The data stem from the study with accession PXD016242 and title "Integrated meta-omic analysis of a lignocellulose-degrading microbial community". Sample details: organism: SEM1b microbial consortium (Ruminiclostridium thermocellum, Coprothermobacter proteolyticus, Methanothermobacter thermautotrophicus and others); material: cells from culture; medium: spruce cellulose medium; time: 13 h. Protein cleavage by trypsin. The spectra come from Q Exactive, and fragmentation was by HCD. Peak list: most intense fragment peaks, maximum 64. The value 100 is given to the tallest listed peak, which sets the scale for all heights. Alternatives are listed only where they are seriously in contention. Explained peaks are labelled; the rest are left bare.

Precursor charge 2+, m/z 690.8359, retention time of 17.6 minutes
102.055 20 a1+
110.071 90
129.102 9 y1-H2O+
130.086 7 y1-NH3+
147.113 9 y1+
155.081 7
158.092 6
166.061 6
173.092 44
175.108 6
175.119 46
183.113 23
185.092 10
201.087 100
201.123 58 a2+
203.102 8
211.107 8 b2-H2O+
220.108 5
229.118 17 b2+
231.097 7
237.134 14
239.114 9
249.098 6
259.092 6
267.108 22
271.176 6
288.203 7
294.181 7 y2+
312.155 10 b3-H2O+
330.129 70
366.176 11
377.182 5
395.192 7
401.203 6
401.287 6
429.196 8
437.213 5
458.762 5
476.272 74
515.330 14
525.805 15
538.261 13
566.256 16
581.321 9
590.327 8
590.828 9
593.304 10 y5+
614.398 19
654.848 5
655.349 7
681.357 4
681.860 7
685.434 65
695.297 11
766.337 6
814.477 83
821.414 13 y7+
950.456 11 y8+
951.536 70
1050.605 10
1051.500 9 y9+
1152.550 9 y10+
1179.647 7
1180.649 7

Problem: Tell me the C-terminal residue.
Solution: The residue is lysine (K).

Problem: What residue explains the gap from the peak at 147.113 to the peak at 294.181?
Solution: That is a gap of 147.068, so it matches phenylalanine (F) (residue mass 147.068).

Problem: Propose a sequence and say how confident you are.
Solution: EVTTEEVNNAFK - firm
Another precursor seems to contribute: AEEVHEAVNLLR/2 at m/z 690.37, with 175.12 = y1+ | 201.09 = b2+ | 288.20 = y2+ | 330.13 = b3+ | 401.29 = y3+ | 429.20 = b4+ | 515.33 = y4+ | 566.26 = b5+ | 614.40 = y5+ | 685.43 = y6+ | 695.30 = b6+ | 766.34 = b7+ | 814.48 = y7+ | 951.54 = y8+ | 1050.61 = y9+ | 1179.65 = y10+